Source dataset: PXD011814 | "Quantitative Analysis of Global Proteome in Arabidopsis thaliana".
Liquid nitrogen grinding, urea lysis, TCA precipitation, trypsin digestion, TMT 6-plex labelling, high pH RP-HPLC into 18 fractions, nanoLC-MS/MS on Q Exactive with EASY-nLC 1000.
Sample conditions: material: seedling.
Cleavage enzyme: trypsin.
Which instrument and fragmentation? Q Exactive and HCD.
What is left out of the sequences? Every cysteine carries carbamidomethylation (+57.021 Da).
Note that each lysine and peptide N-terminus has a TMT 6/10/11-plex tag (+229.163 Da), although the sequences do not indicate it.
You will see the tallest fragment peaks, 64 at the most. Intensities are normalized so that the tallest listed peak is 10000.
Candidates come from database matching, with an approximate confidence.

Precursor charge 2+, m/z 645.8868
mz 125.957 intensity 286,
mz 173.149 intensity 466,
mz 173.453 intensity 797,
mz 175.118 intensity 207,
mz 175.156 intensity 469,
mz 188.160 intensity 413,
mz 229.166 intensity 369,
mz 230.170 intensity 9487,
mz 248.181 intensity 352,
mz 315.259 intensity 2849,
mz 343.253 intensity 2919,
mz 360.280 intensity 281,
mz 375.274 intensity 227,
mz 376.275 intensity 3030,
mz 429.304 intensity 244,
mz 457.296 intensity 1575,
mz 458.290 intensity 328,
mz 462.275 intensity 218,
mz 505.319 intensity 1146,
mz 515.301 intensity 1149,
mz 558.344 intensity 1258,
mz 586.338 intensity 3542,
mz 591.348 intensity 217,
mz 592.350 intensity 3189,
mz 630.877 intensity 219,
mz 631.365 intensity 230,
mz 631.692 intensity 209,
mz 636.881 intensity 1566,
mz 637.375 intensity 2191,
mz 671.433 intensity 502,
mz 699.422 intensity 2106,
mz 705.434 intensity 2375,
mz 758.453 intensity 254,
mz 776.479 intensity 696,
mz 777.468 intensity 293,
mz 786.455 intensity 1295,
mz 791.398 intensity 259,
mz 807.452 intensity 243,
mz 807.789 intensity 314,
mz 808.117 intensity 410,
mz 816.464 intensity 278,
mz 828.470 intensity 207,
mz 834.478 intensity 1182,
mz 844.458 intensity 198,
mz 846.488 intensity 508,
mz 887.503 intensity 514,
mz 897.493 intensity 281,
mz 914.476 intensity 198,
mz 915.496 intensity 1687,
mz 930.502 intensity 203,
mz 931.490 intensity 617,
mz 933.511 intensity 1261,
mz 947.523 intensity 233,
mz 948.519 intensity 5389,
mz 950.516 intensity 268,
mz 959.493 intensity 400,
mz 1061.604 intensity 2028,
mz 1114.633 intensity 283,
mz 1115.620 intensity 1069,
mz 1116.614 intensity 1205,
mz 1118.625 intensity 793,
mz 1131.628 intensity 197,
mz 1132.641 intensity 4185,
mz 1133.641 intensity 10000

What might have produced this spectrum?
INELSEK, probability 98%

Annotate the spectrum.
- 230.170: whole tag
- 315.259: a1
- 343.253: b1
- 376.275: y1
- 429.304: a2
- 457.296: b2
- 505.319: y2
- 558.344: a3
- 586.338: b3
- 592.350: y3
- 636.881: parent-H2O^2+
- 637.375: parent-NH3^2+
- 699.422: b4
- 705.434: y4
- 786.455: b5
- 816.464: y5-H2O
- 834.478: y5
- 887.503: a6
- 897.493: b6-H2O
- 915.496: b6
- 930.502: y6-H2O
- 931.490: y6-NH3
- 948.519: y6

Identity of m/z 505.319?
The annotation at m/z 505.319 is y2, which stands for the last 2 residues (EK), charge 1+.

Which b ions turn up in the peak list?
b1, b2, b3, b4, b5 and b6.